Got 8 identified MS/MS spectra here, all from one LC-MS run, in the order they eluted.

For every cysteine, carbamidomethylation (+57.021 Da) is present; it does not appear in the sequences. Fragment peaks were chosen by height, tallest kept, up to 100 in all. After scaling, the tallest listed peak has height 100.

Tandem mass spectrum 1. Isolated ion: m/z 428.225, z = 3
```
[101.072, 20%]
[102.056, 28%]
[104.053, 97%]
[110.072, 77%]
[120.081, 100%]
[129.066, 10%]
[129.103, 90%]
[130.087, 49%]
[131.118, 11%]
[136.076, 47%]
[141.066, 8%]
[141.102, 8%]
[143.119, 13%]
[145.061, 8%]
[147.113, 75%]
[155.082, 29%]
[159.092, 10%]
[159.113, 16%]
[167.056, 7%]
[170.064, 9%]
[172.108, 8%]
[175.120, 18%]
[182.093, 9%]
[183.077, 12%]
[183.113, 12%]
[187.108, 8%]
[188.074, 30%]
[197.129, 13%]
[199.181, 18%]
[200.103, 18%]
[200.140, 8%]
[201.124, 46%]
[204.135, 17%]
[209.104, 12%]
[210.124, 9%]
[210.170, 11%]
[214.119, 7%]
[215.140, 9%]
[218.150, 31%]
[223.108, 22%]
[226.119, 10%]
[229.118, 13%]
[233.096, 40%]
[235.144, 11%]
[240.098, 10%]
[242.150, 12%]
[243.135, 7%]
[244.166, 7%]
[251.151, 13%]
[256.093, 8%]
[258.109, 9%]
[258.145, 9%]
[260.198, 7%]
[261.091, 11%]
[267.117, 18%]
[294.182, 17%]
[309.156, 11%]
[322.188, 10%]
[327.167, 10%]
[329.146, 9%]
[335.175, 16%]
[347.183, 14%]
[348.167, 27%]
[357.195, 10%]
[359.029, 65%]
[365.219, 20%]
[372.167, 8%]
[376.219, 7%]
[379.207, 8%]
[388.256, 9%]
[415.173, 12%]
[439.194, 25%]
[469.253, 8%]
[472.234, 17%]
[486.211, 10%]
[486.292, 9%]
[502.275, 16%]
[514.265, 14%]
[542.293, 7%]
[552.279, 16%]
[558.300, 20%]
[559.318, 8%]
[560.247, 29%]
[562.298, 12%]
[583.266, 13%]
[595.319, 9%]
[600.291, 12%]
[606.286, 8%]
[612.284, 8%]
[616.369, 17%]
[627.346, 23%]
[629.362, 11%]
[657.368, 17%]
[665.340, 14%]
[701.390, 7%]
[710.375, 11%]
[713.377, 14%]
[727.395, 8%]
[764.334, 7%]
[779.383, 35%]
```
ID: QAEQILQHMGK, 0.99
Explained intensity: 35%
Backbone bonds with an ion: 8 of 10
Fragment annotation:
m/z 101.072: a1+
m/z 102.056: E immonium
m/z 104.053: M immonium
m/z 110.072: H immonium
m/z 129.103: y1-H2O+
m/z 130.087: y1-NH3+
m/z 147.113: y1+
m/z 172.108: a2+
m/z 182.093: b2-H2O+
m/z 183.077: b2-NH3+
m/z 187.108: y2-NH3+
m/z 200.103: b2+
m/z 204.135: y2+
m/z 329.146: b3+
m/z 335.175: y3+
m/z 357.195: y6++
m/z 379.207: int. LQH
m/z 439.194: b4-H2O+
m/z 469.253: y8-NH3++
m/z 472.234: y4+
m/z 552.279: b5-H2O+
m/z 583.266: y5-NH3+
m/z 600.291: y5+
m/z 713.377: y6+

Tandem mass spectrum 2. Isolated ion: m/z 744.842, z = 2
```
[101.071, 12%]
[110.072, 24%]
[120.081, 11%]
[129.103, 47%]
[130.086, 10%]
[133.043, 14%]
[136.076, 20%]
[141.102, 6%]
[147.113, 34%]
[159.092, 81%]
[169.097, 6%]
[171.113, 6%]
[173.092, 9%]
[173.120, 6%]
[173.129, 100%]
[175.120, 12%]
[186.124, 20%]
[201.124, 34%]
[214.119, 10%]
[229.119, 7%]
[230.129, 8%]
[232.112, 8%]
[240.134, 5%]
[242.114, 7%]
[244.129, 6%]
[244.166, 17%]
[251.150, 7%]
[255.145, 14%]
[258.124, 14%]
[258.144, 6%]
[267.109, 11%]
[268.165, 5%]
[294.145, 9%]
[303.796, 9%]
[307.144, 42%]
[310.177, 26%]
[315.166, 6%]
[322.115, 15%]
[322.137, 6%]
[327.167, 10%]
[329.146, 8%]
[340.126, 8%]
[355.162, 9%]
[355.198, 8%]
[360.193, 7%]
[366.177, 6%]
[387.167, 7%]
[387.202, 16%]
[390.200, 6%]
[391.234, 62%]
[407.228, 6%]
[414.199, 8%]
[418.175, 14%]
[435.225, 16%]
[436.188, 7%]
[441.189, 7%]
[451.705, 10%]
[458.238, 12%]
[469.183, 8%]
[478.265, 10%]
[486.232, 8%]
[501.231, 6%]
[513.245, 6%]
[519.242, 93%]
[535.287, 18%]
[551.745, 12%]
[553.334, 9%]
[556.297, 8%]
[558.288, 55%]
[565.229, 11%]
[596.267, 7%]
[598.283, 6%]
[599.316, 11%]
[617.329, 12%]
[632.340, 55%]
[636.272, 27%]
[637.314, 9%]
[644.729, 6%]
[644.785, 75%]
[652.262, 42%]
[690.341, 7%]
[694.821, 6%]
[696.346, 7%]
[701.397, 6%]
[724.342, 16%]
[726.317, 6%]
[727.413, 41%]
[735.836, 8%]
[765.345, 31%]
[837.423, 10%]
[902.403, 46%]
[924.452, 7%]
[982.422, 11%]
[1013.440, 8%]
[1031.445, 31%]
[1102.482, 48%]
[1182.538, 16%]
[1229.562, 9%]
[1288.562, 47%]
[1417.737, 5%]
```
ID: TVWAEHLSEECK, 0.99
Explained intensity: 53%
Backbone bonds with an ion: 10 of 11
Fragment annotation:
m/z 110.072: H immonium
m/z 129.103: y1-H2O+
m/z 130.086: y1-NH3+
m/z 133.043: C(cam) immonium
m/z 147.113: y1+
m/z 159.092: W immonium
m/z 173.129: a2+
m/z 201.124: b2+
m/z 230.129: int. WA-CO
m/z 251.150: int. HL
m/z 258.124: int. WA
m/z 267.109: int. EH
m/z 307.144: y2+
m/z 387.167: int. WAE
m/z 387.202: b3+
m/z 418.175: y3-H2O+
m/z 436.188: y3+
m/z 451.705: y7++
m/z 458.238: b4+
m/z 486.232: int. VWAE
m/z 551.745: y9++
m/z 565.229: y4+
m/z 636.272: y10-NH3++
m/z 644.785: y10++
m/z 652.262: y5+
m/z 696.346: a6+
m/z 724.342: b6+
m/z 735.836: parent-H2O++
m/z 765.345: y6+
m/z 837.423: b7+
m/z 902.403: y7+
m/z 924.452: b8+
m/z 1013.440: y8-H2O+
m/z 1031.445: y8+
m/z 1102.482: y9+
m/z 1182.538: b10+
m/z 1288.562: y10+

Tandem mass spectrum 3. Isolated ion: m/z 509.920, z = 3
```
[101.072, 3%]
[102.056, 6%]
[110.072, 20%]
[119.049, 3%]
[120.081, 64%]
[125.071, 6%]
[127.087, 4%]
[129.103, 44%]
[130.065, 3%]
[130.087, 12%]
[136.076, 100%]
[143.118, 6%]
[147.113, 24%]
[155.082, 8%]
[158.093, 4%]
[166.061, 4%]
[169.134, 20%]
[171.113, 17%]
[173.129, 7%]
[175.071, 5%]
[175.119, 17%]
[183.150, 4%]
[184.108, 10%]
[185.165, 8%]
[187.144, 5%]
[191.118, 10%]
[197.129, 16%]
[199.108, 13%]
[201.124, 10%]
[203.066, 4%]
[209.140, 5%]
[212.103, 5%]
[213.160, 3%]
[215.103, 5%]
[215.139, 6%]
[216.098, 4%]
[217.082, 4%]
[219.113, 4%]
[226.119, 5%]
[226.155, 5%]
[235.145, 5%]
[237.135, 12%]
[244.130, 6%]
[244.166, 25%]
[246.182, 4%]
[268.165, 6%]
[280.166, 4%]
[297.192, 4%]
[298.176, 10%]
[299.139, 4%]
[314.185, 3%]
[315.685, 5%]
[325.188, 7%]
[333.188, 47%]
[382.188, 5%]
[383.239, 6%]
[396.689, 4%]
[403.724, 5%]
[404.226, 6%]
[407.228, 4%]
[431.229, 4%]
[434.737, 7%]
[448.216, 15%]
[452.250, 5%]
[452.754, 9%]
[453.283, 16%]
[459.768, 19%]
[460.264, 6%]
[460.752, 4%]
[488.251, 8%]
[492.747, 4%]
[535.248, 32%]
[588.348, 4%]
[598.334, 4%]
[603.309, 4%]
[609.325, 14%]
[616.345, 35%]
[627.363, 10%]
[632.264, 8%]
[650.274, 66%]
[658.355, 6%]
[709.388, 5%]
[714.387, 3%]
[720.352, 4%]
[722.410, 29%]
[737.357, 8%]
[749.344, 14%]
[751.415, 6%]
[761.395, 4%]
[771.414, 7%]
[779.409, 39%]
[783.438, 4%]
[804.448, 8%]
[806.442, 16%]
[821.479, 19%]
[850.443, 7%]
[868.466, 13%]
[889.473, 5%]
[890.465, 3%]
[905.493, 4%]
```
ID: KGPGLYYVDSDGTR, 0.99
Explained intensity: 38%
Backbone bonds with an ion: 8 of 13
Fragment annotation:
m/z 136.076: Y immonium
m/z 158.093: y1-NH3+
m/z 175.119: y1+
m/z 212.103: int. GPG
m/z 216.098: y4-NH3++
m/z 268.165: int. PGL
m/z 325.188: int. GPGL
m/z 333.188: y3+
m/z 431.229: b8-NH3++
m/z 448.216: y4+
m/z 453.283: b5+
m/z 488.251: b9-H2O++
m/z 535.248: y5+
m/z 588.348: a6+
m/z 598.334: b6-H2O+
m/z 616.345: b6+
m/z 632.264: y6-H2O+
m/z 650.274: y6+
m/z 749.344: y7+
m/z 751.415: a7+
m/z 761.395: b7-H2O+
m/z 779.409: b7+
Likely co-fragmented peptide: FADKPVPGSPFHVK (3+, m/z 509.28): y1+ 147.113, b2+ 219.113, y2+ 246.182, y3+ 383.239, y5+ 627.363, b6+ 658.355, y7+ 771.414, y8+ 868.466

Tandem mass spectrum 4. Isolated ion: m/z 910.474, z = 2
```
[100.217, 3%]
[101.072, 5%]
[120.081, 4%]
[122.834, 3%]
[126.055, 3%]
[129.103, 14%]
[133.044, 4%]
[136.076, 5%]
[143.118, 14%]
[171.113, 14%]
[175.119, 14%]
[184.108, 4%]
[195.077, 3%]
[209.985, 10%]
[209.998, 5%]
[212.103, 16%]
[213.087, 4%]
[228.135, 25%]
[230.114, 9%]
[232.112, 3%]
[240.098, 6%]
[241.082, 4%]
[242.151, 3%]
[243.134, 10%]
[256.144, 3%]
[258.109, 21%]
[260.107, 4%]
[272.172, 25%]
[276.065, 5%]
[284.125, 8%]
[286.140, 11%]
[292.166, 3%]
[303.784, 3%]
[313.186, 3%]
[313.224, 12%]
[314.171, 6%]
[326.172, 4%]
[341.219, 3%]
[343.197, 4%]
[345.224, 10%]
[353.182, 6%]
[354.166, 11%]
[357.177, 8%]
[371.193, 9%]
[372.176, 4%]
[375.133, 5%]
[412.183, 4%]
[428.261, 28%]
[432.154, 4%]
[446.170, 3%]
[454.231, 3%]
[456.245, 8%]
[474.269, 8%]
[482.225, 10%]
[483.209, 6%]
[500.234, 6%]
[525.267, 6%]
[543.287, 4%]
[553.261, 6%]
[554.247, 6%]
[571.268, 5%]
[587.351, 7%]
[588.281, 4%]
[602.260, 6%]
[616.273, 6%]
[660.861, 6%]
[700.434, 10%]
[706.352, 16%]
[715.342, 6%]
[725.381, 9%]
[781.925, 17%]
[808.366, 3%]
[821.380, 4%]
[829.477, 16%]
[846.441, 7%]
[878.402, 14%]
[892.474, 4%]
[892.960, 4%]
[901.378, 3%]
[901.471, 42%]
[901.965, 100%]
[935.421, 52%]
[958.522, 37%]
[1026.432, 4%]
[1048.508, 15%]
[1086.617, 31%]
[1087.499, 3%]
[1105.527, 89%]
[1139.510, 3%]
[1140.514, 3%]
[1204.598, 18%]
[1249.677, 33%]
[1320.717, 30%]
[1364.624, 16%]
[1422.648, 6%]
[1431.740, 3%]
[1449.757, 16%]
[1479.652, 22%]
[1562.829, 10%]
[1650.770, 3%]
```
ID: QELEAYKEEIIEAVR, 0.99
Explained intensity: 51%
Backbone bonds with an ion: 13 of 14
Fragment annotation:
m/z 101.072: a1+
m/z 136.076: Y immonium
m/z 143.118: int. AV-CO
m/z 171.113: int. AV
m/z 175.119: y1+
m/z 230.114: a2+
m/z 240.098: b2-H2O+
m/z 241.082: b2-NH3+
m/z 243.134: int. EL
m/z 258.109: b2+
m/z 292.166: int. YK
m/z 314.171: int. LEA
m/z 343.197: a3+
m/z 345.224: y3+
m/z 353.182: b3-H2O+
m/z 354.166: b3-NH3+
m/z 371.193: b3+
m/z 372.176: int. ELE
m/z 474.269: y4+
m/z 482.225: b4-H2O+
m/z 483.209: b4-NH3+
m/z 500.234: b4+
m/z 553.261: b5-H2O+
m/z 554.247: b5-NH3+
m/z 571.268: b5+
m/z 587.351: y5+
m/z 660.861: y11++
m/z 700.434: y6+
m/z 725.381: y12++
m/z 781.925: y13++
m/z 829.477: y7+
m/z 846.441: y14++
m/z 901.471: parent-H2O++
m/z 901.965: parent-NH3++
m/z 958.522: y8+
m/z 1086.617: y9+
m/z 1249.677: y10+
m/z 1320.717: y11+
m/z 1431.740: y12-H2O+
m/z 1449.757: y12+
m/z 1562.829: y13+

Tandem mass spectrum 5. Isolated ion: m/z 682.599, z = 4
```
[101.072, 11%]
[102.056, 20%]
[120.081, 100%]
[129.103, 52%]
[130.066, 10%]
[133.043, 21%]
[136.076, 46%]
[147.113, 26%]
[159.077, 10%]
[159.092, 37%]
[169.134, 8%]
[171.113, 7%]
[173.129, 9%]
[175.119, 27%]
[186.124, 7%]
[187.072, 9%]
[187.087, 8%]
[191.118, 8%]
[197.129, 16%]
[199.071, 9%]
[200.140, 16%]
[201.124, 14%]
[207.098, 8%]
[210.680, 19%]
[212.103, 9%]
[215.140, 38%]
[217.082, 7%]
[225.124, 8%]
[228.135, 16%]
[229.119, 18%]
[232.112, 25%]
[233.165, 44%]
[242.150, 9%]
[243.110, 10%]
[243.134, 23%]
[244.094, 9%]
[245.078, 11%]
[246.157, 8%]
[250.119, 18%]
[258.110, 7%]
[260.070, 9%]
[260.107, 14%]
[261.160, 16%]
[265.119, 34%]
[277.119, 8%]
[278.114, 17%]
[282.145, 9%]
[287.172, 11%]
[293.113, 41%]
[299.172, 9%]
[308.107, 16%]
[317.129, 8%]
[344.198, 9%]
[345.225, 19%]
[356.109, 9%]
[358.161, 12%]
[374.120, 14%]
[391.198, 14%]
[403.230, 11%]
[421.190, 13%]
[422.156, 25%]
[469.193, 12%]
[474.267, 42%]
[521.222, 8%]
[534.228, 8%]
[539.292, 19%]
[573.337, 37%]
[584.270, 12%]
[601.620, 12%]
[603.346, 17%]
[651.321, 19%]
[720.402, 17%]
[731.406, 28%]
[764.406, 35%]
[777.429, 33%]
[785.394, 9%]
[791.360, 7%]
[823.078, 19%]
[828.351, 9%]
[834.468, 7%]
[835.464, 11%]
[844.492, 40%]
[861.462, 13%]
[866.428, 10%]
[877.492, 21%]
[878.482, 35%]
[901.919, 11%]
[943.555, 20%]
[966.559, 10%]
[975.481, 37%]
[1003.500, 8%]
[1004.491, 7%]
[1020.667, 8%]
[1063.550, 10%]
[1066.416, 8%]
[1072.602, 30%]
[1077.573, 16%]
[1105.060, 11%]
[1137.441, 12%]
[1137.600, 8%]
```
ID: IFCVTDDKVDKTLEGQTGFVEVAR, 0.90
Explained intensity: 28%
Backbone bonds with an ion: 11 of 23
Fragment annotation:
m/z 101.072: Q immonium
m/z 102.056: E immonium
m/z 120.081: F immonium
m/z 133.043: C(cam) immonium
m/z 175.119: y1+
m/z 233.165: a2+
m/z 246.157: y2+
m/z 261.160: b2+
m/z 287.172: y5++
m/z 345.225: y3+
m/z 421.190: b3+
m/z 474.267: y4+
m/z 573.337: y5+
m/z 720.402: y6+
m/z 777.429: y7+
m/z 823.078: y22+++
m/z 878.482: y8+
m/z 1004.491: b18++
m/z 1063.550: y10+

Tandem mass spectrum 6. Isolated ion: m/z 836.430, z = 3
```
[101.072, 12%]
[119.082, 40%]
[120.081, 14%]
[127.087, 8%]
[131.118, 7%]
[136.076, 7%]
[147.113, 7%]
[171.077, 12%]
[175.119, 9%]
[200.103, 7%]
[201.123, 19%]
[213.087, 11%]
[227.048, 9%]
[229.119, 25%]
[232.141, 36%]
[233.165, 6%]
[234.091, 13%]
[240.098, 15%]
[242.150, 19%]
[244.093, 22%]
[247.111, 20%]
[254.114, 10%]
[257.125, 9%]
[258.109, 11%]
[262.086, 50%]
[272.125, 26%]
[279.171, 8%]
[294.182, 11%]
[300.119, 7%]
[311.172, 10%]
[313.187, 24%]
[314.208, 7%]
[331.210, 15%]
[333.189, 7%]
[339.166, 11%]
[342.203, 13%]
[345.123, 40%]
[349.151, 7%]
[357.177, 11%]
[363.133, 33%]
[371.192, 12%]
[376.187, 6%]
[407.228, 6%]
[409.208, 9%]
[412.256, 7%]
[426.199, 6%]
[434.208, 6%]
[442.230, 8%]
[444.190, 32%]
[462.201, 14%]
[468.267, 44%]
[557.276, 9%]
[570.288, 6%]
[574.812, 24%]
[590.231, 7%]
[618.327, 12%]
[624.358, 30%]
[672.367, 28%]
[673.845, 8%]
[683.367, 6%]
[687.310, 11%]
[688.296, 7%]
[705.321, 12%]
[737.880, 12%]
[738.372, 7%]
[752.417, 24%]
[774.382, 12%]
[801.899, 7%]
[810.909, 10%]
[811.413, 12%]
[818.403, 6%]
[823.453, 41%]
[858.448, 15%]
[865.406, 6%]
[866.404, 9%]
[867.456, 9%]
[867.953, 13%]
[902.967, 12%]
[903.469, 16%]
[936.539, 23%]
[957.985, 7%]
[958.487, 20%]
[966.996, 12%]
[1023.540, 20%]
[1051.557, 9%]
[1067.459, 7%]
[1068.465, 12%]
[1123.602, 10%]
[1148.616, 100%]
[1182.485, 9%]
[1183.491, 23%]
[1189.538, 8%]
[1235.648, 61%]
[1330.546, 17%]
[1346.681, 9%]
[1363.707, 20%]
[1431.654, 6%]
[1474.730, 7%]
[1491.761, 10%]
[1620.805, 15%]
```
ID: TCTVLQAIEQQSPDIAQGVHVGR, 0.99
Explained intensity: 69%
Backbone bonds with an ion: 20 of 22
Fragment annotation:
m/z 101.072: Q immonium
m/z 175.119: y1+
m/z 200.103: int. QA
m/z 201.123: int. TV
m/z 213.087: int. PD
m/z 229.119: int. DI
m/z 232.141: y2+
m/z 234.091: a2+
m/z 240.098: int. EQ-H2O
m/z 242.150: int. LQ
m/z 257.125: int. QQ
m/z 258.109: int. EQ
m/z 262.086: b2+
m/z 300.119: int. SPD
m/z 313.187: int. LQA
m/z 314.208: int. TVL
m/z 331.210: y3+
m/z 345.123: b3-H2O+
m/z 363.133: b3+
m/z 371.192: int. IEQ
m/z 412.256: int. VLQA
m/z 434.208: a4+
m/z 442.230: int. QAIE
m/z 444.190: b4-H2O+
m/z 462.201: b4+
m/z 468.267: y4+
m/z 557.276: b5-H2O+
m/z 574.812: y11++
m/z 618.327: y12++
m/z 624.358: y6+
m/z 673.845: y13-NH3++
m/z 737.880: y14-NH3++
m/z 752.417: y7+
m/z 774.382: b7+
m/z 801.899: y15-H2O++
m/z 810.909: y15++
m/z 811.413: y15++ 13C
m/z 823.453: y8+
m/z 858.448: y16-H2O++
m/z 867.456: y16++
m/z 867.953: y16++ 13C
m/z 902.967: y17++
m/z 903.469: y17++ 13C
m/z 936.539: y9+
m/z 957.985: y18-H2O++
m/z 958.487: y18-NH3++
m/z 966.996: y18++
m/z 1023.540: y19++
m/z 1051.557: y10+
m/z 1123.602: y21++
m/z 1148.616: y11+
m/z 1235.648: y12+
m/z 1346.681: y13-NH3+
m/z 1363.707: y13+
m/z 1474.730: y14-NH3+
m/z 1491.761: y14+
m/z 1620.805: y15+

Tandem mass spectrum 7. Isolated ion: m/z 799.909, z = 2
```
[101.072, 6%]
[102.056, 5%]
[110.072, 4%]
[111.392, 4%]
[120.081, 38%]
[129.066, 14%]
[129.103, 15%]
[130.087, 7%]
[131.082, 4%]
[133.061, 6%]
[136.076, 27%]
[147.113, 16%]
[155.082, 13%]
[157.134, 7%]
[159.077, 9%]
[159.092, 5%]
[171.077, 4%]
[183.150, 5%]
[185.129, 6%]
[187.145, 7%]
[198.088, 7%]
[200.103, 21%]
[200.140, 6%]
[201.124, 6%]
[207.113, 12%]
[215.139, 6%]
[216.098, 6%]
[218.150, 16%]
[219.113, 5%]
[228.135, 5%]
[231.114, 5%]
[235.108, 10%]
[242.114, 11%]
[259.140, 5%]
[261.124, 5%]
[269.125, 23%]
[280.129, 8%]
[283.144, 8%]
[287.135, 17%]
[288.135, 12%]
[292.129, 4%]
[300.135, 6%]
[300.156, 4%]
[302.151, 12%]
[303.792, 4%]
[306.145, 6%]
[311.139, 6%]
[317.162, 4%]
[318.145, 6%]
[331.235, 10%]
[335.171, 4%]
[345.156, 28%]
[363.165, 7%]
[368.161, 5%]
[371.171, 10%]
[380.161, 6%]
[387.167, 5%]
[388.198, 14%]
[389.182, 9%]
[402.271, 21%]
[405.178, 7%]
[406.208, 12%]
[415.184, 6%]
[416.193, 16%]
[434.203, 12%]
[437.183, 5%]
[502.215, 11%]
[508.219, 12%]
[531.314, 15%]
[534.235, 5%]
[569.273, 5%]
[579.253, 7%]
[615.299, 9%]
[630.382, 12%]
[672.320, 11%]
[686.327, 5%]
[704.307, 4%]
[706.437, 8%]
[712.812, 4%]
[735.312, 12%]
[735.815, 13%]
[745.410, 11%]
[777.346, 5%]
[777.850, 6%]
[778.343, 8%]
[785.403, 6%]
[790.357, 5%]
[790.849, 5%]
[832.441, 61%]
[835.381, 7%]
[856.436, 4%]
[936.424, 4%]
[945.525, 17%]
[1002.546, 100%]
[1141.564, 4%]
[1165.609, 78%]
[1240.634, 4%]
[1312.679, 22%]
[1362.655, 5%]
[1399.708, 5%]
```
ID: AGASFYGISDVEALAK, 0.99
Explained intensity: 66%
Backbone bonds with an ion: 14 of 15
Fragment annotation:
m/z 101.072: a2+
m/z 102.056: E immonium
m/z 120.081: F immonium
m/z 129.066: b2+
m/z 129.103: y1-H2O+
m/z 130.087: y1-NH3+
m/z 131.082: int. AS-CO
m/z 136.076: Y immonium
m/z 147.113: y1+
m/z 157.134: int. AL-CO
m/z 159.077: int. AS
m/z 185.129: int. AL
m/z 198.088: int. GAS-H2O
m/z 200.103: b3+
m/z 200.140: y2-H2O+
m/z 201.124: y2-NH3+
m/z 207.113: int. SF-CO
m/z 216.098: int. GAS
m/z 218.150: y2+
m/z 235.108: int. SF
m/z 259.140: a4+
m/z 269.125: b4-H2O+
m/z 283.144: int. FY-CO
m/z 287.135: b4+
m/z 288.135: int. ASF-H2O
m/z 300.156: int. VEA
m/z 306.145: int. ASF
m/z 311.139: int. FY
m/z 331.235: y3+
m/z 363.165: int. GASF
m/z 368.161: int. FYG
m/z 402.271: y4+
m/z 406.208: a5+
m/z 415.184: int. DVEA
m/z 416.193: b5-H2O+
m/z 434.203: b5+
m/z 531.314: y5+
m/z 579.253: b6-H2O+
m/z 630.382: y6+
m/z 745.410: y7+
m/z 832.441: y8+
m/z 945.525: y9+
m/z 1002.546: y10+
m/z 1165.609: y11+
m/z 1312.679: y12+
m/z 1399.708: y13+

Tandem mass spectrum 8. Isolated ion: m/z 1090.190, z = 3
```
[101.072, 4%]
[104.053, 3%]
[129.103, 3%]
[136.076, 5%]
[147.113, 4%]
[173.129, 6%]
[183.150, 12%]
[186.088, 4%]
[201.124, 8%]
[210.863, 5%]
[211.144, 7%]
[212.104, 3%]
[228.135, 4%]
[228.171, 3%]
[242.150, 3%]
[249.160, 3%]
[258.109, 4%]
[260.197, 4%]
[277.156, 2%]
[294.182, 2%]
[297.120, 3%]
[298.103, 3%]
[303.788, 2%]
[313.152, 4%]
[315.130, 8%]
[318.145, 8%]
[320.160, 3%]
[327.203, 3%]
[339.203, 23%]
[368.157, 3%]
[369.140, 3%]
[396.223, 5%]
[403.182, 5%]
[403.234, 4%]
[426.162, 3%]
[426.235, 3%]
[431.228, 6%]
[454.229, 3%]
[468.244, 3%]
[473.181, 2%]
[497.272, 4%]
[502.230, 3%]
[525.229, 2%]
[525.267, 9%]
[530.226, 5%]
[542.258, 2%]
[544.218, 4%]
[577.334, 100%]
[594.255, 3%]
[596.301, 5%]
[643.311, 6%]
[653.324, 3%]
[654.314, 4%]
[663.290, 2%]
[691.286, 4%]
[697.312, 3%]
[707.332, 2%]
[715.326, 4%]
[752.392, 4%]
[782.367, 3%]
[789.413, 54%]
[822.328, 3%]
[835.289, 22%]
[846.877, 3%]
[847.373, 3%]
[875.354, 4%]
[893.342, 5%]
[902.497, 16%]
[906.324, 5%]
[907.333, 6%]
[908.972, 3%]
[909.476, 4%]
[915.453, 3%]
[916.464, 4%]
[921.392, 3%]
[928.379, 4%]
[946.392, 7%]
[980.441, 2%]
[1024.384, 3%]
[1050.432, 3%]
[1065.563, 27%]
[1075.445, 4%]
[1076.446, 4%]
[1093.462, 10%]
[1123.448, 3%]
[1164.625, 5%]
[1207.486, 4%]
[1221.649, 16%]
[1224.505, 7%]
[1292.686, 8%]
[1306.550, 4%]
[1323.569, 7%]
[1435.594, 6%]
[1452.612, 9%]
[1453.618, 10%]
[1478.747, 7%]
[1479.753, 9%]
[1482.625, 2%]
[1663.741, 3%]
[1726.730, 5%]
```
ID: SISDPNTCAFMVEPIQGEAGVYIPDPGYLK, 0.99
Explained intensity: 77%
Backbone bonds with an ion: 19 of 29
Fragment annotation:
m/z 101.072: Q immonium
m/z 104.053: M immonium
m/z 129.103: y1-H2O+
m/z 136.076: Y immonium
m/z 147.113: y1+
m/z 173.129: a2+
m/z 183.150: int. PI-CO
m/z 186.088: int. QG
m/z 201.124: b2+
m/z 211.144: int. PI
m/z 212.104: int. PN
m/z 228.135: int. AGV
m/z 242.150: int. IQ
m/z 249.160: int. YI-CO
m/z 258.109: int. GEA
m/z 260.197: y2+
m/z 277.156: int. YI
m/z 297.120: int. QGE-H2O
m/z 313.152: int. PNT
m/z 315.130: int. QGE
m/z 318.145: int. PGY
m/z 320.160: int. GVY
m/z 339.203: int. PIQ
m/z 396.223: int. PIQG
m/z 403.182: b4+
m/z 431.228: int. PGYL
m/z 468.244: int. EPIQ
m/z 473.181: int. PNTC
m/z 525.267: int. PIQGE
m/z 530.226: int. PDPGY
m/z 544.218: int. PNTCA
m/z 577.334: y5+
m/z 596.301: int. PIQGEA
m/z 643.311: int. PDPGYL
m/z 691.286: int. PNTCAF
m/z 697.312: b7-H2O+
m/z 715.326: b7+
m/z 789.413: y7+
m/z 875.354: b8+
m/z 902.497: y8+
m/z 908.972: y17++
m/z 909.476: y17++ 13C
m/z 928.379: b9-H2O+
m/z 946.392: b9+
m/z 1065.563: y9+
m/z 1075.445: b10-H2O+
m/z 1076.446: b10-H2O+ 13C
m/z 1093.462: b10+
m/z 1164.625: y10+
m/z 1207.486: b11-NH3+
m/z 1221.649: y11+
m/z 1224.505: b11+
m/z 1292.686: y12+
m/z 1306.550: b12-NH3+
m/z 1323.569: b12+
m/z 1435.594: b13-NH3+
m/z 1452.612: b13+
m/z 1453.618: b13+ 13C
m/z 1478.747: y14+
m/z 1479.753: y14+ 13C

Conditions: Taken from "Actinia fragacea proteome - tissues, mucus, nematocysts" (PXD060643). In terms of species, the sample is from Actinia fragacea. Sample conditions: extract: SDT buffer protein extract, trypsin digest. The digesting enzyme was trypsin. Fragment spectra were generated by HCD and measured on Q Exactive HF.